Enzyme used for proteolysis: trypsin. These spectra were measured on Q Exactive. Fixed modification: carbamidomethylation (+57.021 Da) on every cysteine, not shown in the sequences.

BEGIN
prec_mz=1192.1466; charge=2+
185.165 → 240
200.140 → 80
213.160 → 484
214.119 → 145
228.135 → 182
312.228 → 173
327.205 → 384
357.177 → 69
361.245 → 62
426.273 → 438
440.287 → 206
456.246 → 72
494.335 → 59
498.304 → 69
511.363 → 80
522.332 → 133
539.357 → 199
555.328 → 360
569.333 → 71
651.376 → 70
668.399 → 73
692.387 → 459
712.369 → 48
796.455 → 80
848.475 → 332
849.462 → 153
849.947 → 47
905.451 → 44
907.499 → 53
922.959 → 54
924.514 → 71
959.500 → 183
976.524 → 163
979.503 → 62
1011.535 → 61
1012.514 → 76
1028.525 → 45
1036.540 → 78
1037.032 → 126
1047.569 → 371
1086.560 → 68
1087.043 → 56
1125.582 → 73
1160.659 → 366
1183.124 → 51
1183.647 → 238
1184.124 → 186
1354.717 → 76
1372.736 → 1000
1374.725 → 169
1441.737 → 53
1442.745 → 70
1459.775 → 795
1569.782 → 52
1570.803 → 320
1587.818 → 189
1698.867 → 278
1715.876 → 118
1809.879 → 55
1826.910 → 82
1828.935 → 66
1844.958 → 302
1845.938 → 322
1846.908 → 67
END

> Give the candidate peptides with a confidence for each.
VLVNIEQQSPDIAQGVHGHLTK, probability 0.99

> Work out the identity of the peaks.
1372.74 y13 | 1459.78 y14 | 213.16 b2 | 692.39 y6 | 426.27 b4 | 327.21 int(LVN) | 1047.57 y10 | 1160.66 y11 | 555.33 y5 | 848.48 y8 | 1570.80 y15-NH3 | 1844.96 y17 | 1698.87 y16-NH3 | 185.17 a2 | 1183.65 p-NH3²⁺ | 440.29 int(LVNI) | 539.36 b5 | 1587.82 y15 | 959.50 y9-NH3 | 228.14 int(NI) | 312.23 b3 | 976.52 y9 | 214.12 int(VN) | 522.33 b5-NH3 | 1715.88 y16 | 1826.91 y17-H2O | 200.14 int(NI-CO) | 511.36 a5 | 796.46 b7 | 1036.54 y19²⁺ | 1354.72 y13-H2O | 668.40 b6 | 456.25 int(VNIE) | 924.51 b8 | 1442.75 y14-NH3 | 651.38 b6-NH3 | 357.18 int(NIE) | 498.30 y4 | 1828.94 b17 | 979.50 y18²⁺ | 361.25 y3 | 1011.54 b9 | 922.96 y17²⁺ | 907.50 b8-NH3 | 1441.74 y14-H2O | 1569.78 y15-H2O | 1183.12 p-H2O²⁺ | 849.95 y16-NH3²⁺

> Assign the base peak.
The ion at m/z 1372.736 is y13, corresponding to the last 13 residues (PDIAQGVHGHLTK), charge 1+.

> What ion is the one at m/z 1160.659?
Assignment for m/z 1160.659: y11, i.e. the last 11 residues (IAQGVHGHLTK), charge 1+.

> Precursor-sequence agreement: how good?
m/z calculated: 1192.1401. Resulting error: +5.5 ppm.